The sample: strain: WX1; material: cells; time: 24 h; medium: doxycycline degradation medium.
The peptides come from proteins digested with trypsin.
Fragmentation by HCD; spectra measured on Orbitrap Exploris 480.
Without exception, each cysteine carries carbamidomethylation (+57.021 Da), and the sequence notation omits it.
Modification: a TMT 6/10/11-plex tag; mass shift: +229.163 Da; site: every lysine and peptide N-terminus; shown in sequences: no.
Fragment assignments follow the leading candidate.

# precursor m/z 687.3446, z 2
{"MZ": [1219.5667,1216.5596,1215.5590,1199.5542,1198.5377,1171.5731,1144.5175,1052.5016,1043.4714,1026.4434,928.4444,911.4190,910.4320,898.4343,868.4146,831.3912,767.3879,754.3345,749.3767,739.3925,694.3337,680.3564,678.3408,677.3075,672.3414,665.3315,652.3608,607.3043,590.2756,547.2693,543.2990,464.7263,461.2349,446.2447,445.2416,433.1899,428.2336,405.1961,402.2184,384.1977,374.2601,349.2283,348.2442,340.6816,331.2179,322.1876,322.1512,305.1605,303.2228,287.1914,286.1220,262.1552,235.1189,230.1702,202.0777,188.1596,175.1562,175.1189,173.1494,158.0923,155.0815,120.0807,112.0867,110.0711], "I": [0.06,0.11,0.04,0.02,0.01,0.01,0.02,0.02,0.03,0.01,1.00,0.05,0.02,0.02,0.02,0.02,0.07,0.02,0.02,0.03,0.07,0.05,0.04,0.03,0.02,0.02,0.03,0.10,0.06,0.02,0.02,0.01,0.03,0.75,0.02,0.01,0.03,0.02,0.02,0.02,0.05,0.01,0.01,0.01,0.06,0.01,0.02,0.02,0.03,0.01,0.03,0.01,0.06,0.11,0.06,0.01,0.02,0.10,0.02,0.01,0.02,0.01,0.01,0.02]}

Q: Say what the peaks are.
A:
y1 175.1189
y2 322.1876
y5 607.3043
y6 694.3337
y7 831.3912
y8 928.4444
y8^2 464.7263
y9 1043.4714
b1 331.2179
b2 446.2447
b3 543.2990
b4 680.3564
b5 767.3879
b5^2 384.1977
b7^2 461.2349
b8 1052.5016
y1-17 158.0923
y2-17 305.1605
y5-17 590.2756
y6-17 677.3075
y8-18 910.4320
y8-17 911.4190
y9-17 1026.4434
b2-18 428.2336
b5-18 749.3767
a1 303.2228
a4 652.3608
a5 739.3925
precursor-18^2 678.3408
int PG 155.0815
int PH 235.1189
int PGM 286.1220
int PHS 322.1512
int PGMF 433.1899
immonium H 110.0711
immonium R-17 112.0867
immonium F 120.0807
cleaved tag 230.1702

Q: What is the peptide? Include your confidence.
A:
- TDPHSPGMFR: 99%

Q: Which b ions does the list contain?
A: b1, b2, b3, b4, b5, b7 and b8.

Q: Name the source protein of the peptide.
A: M13 family peptidase (EU348_16575, A0A411DQS2, Chryseobacterium indologenes), residues 655 to 664.

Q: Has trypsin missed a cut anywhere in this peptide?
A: None.